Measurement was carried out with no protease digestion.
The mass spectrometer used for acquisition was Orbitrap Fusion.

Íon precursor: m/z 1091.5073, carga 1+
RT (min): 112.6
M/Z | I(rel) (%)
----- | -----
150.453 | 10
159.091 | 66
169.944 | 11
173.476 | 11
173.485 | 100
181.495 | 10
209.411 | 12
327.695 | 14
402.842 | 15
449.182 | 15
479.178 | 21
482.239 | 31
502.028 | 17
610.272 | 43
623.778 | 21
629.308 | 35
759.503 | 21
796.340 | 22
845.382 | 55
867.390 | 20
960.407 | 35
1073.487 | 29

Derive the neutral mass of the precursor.
Mass (neutral) 1090.500 Da, computed as (m/z − 1.00728) × 1.

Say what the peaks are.
- 610.272: y5
- 796.340: y6 +W
- 867.390: y7 +A
- 482.239: b4
- 629.308: b5 +F
- 845.382: b7 +DT
- 960.407: b8 +D
- 1073.487: p-H2O
- 449.182: int WFD
- 479.178: int FDTD
- 159.091: immonium W

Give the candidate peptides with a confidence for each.
(pyro)-QLAWFDTDL - confident

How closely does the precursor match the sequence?
That is an error of +2.7 ppm, since the calculated m/z is 1091.5044.

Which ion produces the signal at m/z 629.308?
mz=629.308; ion=b5; description=the first 5 residues (QLAWF), charge 1+

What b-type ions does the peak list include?
b4, b5, b7 and b8.

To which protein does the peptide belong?
Catenin beta-1 (CTNNB1, P35222), residues 773 to 781.